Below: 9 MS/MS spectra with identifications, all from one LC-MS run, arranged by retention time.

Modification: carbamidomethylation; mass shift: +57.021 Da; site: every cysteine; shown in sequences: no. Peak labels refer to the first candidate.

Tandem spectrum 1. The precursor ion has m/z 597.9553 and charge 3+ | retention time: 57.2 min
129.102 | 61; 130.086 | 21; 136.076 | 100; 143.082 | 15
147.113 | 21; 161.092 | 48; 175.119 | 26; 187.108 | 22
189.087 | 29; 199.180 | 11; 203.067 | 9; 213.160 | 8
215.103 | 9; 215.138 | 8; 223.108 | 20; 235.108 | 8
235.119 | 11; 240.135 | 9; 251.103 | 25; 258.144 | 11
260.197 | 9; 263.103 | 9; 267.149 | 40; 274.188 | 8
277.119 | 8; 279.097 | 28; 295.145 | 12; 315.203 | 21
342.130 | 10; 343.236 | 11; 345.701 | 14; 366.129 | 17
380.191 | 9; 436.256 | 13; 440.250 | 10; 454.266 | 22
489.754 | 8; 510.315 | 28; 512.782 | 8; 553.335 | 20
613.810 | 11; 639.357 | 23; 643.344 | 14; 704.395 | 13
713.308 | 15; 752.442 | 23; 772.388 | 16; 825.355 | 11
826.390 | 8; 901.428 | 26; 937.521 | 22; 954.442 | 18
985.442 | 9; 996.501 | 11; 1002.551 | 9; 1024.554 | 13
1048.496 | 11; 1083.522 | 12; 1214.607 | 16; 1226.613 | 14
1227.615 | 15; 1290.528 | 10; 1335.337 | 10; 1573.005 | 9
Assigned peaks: y1+ (175.119) | y2+ (274.188) | y4+ (510.315) | y5+ (639.357) | y6+ (752.442) | y8+ (937.521) | y9+ (1024.554) | y9++ (512.782) | y11+ (1226.613) | y11++ (613.810) | b2+ (189.087) | a2+ (161.092) | int SYD (366.129) | int LEH (380.191) | Imm-Y (136.076) | y11+ iso1 (1227.615)
Proposed peptide: TSYDVSDSGQLEHVVR (prob. 99%)
Theoretical neutral mass: 1790.8435 Da | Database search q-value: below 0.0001 | Measured neutral mass: 1790.844 Da

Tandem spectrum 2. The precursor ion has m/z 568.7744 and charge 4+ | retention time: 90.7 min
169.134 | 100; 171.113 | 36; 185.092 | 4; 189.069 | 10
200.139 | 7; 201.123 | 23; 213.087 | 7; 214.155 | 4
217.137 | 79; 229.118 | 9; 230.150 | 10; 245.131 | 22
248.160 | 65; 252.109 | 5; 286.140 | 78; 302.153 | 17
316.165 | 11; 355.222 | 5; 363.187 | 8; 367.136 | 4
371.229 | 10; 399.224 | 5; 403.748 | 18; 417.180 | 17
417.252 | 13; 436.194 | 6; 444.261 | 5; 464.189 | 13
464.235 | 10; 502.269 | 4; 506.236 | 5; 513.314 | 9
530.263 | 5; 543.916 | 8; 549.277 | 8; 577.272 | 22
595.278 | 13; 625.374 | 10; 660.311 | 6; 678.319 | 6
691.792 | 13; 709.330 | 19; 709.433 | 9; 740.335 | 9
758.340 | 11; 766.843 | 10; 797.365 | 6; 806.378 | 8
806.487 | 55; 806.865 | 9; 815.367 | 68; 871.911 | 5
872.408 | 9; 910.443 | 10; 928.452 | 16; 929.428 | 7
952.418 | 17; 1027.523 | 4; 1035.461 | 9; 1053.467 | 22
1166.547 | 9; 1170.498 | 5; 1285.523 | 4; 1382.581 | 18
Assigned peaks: y2+ (248.160) | y3+ (363.187) | y4+ (464.235) | y5+ (595.278) | y6+ (758.340) | y7+ (815.367) | y8+ (952.418) | y9+ (1053.467) | y10+ (1166.547) | y13++ (709.330) | y14++ (766.843) | y15+++ (543.916) | y16++ (871.911) | y17++ (929.428) | b2+ (245.131) | b3+ (302.153) | b5+ (530.263) | y2-H2O+ (230.150) | y6-H2O+ (740.335) | y9-H2O+ (1035.461) | a2+ (217.137) | a5+ (502.269) | int GL (171.113) | int PD-CO (185.092) | int MG (189.069) | int LD-CO (201.123) | int PD (213.087) | int LD (229.118) | int GGH (252.109) | int GLD (286.140) | int DGGH (367.136) | int GLDL (399.224) | int MGLD (417.180) | int PDGGH (464.189) | int PDGGHL (577.272) | y16++ iso1 (872.408)
Proposed peptide: IMGLDLPDGGHLTHGYMTDTK (prob. 99%)
Theoretical neutral mass: 2271.0664 Da | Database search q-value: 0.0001 | Measured neutral mass: 2271.068 Da

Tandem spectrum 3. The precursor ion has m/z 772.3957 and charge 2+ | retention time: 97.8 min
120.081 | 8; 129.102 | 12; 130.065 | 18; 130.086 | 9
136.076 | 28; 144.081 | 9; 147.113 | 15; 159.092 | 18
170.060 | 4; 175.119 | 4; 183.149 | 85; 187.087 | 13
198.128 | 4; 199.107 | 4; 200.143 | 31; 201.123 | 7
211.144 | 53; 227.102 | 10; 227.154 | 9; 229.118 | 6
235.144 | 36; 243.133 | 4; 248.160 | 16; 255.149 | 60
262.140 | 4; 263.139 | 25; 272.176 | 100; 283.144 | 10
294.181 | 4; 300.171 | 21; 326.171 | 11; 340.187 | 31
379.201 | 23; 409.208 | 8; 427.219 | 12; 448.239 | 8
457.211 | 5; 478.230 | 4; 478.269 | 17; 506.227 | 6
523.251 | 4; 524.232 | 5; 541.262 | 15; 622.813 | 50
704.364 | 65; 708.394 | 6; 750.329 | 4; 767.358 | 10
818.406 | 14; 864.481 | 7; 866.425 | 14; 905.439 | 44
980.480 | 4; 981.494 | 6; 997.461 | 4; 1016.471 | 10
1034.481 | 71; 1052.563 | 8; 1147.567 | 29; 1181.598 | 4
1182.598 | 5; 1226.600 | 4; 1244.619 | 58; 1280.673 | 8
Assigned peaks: y1+ (147.113) | y2+ (248.160) | y3+ (379.201) | y4+ (478.269) | y6+ (704.364) | y7+ (818.406) | y8+ (905.439) | y9+ (1034.481) | y10+ (1147.567) | y11+ (1244.619) | y11++ (622.813) | b2+ (300.171) | y1-H2O+ (129.102) | y1-NH3+ (130.086) | y9-H2O+ (1016.471) | y11-H2O+ (1226.600) | a2+ (272.176) | int LP-CO (183.149) | int PE-CO (199.107) | int EV-CO (201.123) | int LP (211.144) | int PE (227.102) | int EV (229.118) | int LE (243.133) | int PEV (326.171) | int PLE (340.187) | int PLES (427.219) | int PEVM (457.211) | int PLESN (541.262) | Imm-W (159.092)
Proposed peptide: WLPLESNPEVMTK (prob. 99%)
Theoretical neutral mass: 1542.7752 Da | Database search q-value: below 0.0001 | Measured neutral mass: 1542.777 Da

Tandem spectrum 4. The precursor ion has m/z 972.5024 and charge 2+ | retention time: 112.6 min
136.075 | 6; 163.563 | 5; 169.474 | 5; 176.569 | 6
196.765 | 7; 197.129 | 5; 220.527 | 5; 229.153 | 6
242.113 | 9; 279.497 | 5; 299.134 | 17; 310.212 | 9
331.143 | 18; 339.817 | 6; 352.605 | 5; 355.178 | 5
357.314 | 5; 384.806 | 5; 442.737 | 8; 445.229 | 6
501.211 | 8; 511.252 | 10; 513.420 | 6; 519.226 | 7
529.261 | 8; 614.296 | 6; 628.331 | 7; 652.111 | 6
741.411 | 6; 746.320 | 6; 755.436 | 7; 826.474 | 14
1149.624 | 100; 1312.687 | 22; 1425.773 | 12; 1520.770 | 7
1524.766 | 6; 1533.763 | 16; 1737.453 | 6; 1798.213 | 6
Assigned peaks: y6+ (755.436) | y7+ (826.474) | y10+ (1149.624) | y11+ (1312.687) | y12+ (1425.773) | b5+ (519.226) | b5-H2O+ (501.211) | b6-H2O+ (614.296) | int CGL (331.143) | Imm-Y (136.075)
Proposed peptide: STCGLLYPPEAPELQIR (prob. 90%)
Theoretical neutral mass: 1942.9822 Da | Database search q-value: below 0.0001 | Measured neutral mass: 1942.990 Da

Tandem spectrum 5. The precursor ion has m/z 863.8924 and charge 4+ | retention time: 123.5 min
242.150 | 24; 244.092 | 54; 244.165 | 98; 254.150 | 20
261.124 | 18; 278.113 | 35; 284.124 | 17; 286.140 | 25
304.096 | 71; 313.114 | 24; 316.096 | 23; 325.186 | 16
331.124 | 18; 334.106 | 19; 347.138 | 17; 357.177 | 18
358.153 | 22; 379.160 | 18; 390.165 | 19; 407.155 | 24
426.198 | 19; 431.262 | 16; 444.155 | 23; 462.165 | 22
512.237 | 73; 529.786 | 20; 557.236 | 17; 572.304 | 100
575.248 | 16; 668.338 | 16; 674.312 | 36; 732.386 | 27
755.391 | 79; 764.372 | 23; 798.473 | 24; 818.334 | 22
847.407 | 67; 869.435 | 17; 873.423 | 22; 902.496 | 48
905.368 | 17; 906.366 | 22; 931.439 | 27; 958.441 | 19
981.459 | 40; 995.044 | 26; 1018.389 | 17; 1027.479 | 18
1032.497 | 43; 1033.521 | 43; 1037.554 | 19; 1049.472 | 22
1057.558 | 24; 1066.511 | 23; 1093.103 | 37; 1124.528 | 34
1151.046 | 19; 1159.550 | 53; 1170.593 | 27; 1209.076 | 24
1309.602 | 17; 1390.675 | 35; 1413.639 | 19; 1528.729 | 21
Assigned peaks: y4+ (431.262) | y7+ (732.386) | y9+ (902.496) | y11+ (1170.593) | y13+ (1390.675) | y14++ (764.372) | y16++ (873.423) | y18++ (981.459) | y20++ (1066.511) | y22++ (1159.550) | y23++ (1209.076) | b3+ (304.096) | b5+ (462.165) | b6+ (575.248) | b8+ (818.334) | b9+ (905.368) | y25-NH3++ (1309.602) | b5-H2O+ (444.155) | b6-H2O+ (557.236) | b10-H2O+ (1018.389) | int GDA (244.092) | int VAD (286.140) | int QDS-H2O (313.114) | int DSM-H2O (316.096) | int QDS (331.124) | int DSM (334.106) | int LQD (357.177) | int HGY (358.153)
Proposed peptide: MGDASLQDSMVADGLTDAFHGYHMGITAENVAK (prob. 99%)
Theoretical neutral mass: 3451.5483 Da | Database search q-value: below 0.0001 | Measured neutral mass: 3451.540 Da

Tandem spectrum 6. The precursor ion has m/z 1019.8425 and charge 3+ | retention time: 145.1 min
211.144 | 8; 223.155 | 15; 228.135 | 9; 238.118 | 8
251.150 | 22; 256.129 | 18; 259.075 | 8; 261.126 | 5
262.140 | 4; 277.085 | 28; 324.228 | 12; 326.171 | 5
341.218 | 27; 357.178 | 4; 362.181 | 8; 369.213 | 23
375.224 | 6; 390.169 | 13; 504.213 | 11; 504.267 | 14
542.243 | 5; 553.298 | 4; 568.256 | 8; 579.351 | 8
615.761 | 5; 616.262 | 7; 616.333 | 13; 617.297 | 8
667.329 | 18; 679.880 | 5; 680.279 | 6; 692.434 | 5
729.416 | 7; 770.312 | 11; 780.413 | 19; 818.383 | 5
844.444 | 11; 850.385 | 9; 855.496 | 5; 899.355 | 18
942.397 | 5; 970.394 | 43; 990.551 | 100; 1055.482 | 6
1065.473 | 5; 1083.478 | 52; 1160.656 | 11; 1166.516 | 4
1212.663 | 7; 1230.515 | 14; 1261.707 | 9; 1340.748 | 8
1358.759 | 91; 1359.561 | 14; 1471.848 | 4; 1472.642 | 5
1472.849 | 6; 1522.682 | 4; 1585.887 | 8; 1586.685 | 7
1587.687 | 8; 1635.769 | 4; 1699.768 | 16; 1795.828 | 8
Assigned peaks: y2+ (262.140) | y3+ (375.224) | y4+ (504.267) | y5+ (667.329) | y13++ (729.416) | b2+ (251.150) | b5+ (568.256) | b3-H2O+ (362.181) | a2+ (223.155)
Proposed peptide: HLEGMSEEAIM[Oxidation]ELNLPTGIPIVYELDK (prob. 85%)
Theoretical neutral mass: 3056.5086 Da | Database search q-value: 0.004 | Measured neutral mass: 3056.506 Da

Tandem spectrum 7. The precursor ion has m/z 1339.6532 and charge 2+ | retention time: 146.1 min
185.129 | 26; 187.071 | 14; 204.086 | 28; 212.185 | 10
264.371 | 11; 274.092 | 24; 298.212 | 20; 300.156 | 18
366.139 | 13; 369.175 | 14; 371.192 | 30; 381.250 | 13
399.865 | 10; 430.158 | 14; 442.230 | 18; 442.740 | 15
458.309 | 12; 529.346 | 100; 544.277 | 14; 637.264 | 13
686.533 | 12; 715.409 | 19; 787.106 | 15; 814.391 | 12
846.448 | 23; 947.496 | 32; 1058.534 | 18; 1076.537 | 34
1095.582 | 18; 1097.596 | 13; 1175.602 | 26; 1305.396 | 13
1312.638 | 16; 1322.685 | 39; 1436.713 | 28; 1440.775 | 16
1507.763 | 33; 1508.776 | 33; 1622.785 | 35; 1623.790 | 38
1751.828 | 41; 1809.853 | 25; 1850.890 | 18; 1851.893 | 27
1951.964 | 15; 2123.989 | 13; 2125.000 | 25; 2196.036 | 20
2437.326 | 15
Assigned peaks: y4+ (458.309) | y5+ (529.346) | y7+ (715.409) | y8+ (846.448) | y9+ (947.496) | y10+ (1076.537) | y11+ (1175.602) | y12+ (1322.685) | y13+ (1436.713) | y14+ (1507.763) | y15+ (1622.785) | y16+ (1751.828) | y17+ (1850.890) | y20+ (2123.989) | b2+ (185.129) | b3+ (298.212) | y10-H2O+ (1058.534) | int AD (187.071) | int LAD (300.156) | int ALAD (371.192) | int EDAN (430.158) | y14+ iso1 (1508.776) | y15+ iso1 (1623.790) | y17+ iso1 (1851.893) | y20+ iso1 (2125.000)
Proposed peptide: LALADAGDTVEDANFVETMADAGILR (prob. 99%)
Theoretical neutral mass: 2677.2905 Da | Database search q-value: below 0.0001 | Measured neutral mass: 2677.292 Da

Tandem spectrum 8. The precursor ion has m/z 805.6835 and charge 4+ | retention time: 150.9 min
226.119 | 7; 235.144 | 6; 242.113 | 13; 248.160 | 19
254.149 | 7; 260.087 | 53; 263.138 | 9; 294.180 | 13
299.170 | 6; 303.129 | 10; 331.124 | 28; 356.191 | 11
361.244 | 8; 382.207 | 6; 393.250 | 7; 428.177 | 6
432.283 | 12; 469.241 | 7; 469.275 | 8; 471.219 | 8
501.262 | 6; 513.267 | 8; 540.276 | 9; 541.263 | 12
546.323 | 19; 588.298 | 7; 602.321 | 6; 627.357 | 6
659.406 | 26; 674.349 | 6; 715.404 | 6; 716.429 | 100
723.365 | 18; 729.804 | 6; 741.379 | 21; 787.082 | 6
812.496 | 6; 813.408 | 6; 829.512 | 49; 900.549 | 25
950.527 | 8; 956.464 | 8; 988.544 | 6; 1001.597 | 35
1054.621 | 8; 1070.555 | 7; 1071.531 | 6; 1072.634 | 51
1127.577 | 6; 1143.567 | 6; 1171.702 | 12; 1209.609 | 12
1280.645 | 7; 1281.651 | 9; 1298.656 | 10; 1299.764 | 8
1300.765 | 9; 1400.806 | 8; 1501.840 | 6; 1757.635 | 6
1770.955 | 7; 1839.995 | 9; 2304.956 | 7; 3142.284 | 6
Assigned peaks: y2+ (248.160) | y3+ (361.244) | y4+ (432.283) | y5+ (546.323) | y6+ (659.406) | y7+ (716.429) | y8+ (829.512) | y9+ (900.549) | y10+ (1001.597) | y11+ (1072.634) | y12+ (1171.702) | y14+ (1299.764) | y15+ (1400.806) | b3+ (260.087) | b4+ (331.124) | b5+ (428.177) | b6+ (541.263) | b8+ (741.379) | b10+ (956.464) | b14+ (1298.656) | y11-H2O+ (1054.621) | y21-NH3++ (988.544) | b8-H2O+ (723.365) | b13-H2O+ (1209.609) | b14-H2O+ (1280.645) | a4+ (303.129) | a6+ (513.267) | int YV-CO (235.144) | int YV (263.138) | int QLG (299.170) | int GLNA (356.191) | b14-H2O+ iso1 (1281.651) | y14+ iso1 (1300.765)
Proposed peptide: SGDAPITVSQLGTAYVSATTGAVATALGLNALTK (prob. 99%)
Theoretical neutral mass: 3218.7034 Da | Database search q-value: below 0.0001 | Measured neutral mass: 3218.705 Da

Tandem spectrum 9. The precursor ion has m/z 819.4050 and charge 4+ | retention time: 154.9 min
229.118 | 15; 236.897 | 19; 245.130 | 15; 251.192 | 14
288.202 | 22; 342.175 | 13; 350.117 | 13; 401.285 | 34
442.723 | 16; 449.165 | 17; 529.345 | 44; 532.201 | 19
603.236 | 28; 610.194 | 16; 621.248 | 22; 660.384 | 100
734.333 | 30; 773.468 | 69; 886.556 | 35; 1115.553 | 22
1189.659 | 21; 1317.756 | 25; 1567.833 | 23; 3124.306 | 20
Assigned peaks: y2+ (288.202) | y3+ (401.285) | y4+ (529.345) | y5+ (660.384) | y6+ (773.468) | y7+ (886.556) | y10+ (1189.659) | y11+ (1317.756) | y13+ (1567.833) | b6+ (621.248) | b7+ (734.333) | b5-H2O+ (532.201) | b6-H2O+ (603.236) | int LD (229.118) | int IM (245.130) | int AFDD (449.165)
Proposed peptide: TAFDDAIAELDTLSEDSYKDSTLIMQLLR (prob. 90%)
Theoretical neutral mass: 3273.5963 Da | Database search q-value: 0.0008 | Measured neutral mass: 3273.591 Da

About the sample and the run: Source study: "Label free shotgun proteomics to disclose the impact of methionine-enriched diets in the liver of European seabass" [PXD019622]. organism=Dicentrarchus labrax. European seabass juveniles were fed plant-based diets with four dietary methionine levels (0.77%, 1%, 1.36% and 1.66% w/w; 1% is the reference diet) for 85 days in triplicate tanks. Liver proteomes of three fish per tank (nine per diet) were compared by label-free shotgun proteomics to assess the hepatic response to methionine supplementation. Sample details: material: liver; time: 85 days of feeding. The proteins were cleaved with trypsin. Measurements were performed with Q Exactive as the instrument.